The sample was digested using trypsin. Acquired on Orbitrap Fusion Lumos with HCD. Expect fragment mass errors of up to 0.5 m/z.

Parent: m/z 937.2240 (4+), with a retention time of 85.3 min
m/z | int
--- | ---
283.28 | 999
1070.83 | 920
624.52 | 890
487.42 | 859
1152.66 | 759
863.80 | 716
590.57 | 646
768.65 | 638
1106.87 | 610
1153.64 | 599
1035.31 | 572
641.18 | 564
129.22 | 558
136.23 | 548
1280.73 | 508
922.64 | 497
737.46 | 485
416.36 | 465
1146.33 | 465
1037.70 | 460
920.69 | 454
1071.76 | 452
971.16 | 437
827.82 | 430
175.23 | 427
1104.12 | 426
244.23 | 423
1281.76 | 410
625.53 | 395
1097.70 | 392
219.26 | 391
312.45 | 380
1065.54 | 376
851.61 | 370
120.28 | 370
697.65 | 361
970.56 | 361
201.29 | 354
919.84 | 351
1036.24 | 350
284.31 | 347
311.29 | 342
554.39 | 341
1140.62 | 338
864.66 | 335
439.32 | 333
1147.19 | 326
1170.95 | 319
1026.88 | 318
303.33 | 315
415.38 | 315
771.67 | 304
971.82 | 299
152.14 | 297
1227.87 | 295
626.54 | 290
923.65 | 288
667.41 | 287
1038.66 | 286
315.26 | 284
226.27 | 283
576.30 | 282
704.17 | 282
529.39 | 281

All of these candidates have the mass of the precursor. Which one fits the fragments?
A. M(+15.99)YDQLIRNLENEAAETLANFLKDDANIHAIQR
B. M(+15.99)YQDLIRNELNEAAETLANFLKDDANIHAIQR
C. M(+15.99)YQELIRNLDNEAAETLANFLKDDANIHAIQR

Best fit: B

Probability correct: 0.99
Ion assignments: 175.23 is y1, 303.33 is y2, 152.14 is y2++, 416.36 is y3, 487.42 is y4, 624.52 is y5, 737.46 is y6, 851.61 is y7, 922.64 is y8, 1037.70 is y9, 1152.66 is y10, 1280.73 is y11, 697.65 is y12++, 970.56 is y17++, 1035.31 is y18++, 1070.83 is y19++, 1170.95 is y21++, 1227.87 is y22++, 1146.33 is y30+++, 311.29 is b2, 439.32 is b3, 554.39 is b4, 667.41 is b5, 590.57 is b9++, 704.17 is b11++, 768.65 is b12++, 283.28 is a2, 120.28 is F immonium, 136.23 is Y immonium, 625.53 is y5 13C, 923.65 is y8 13C, 1038.66 is y9 13C, 1153.64 is y10 13C, 1281.76 is y11 13C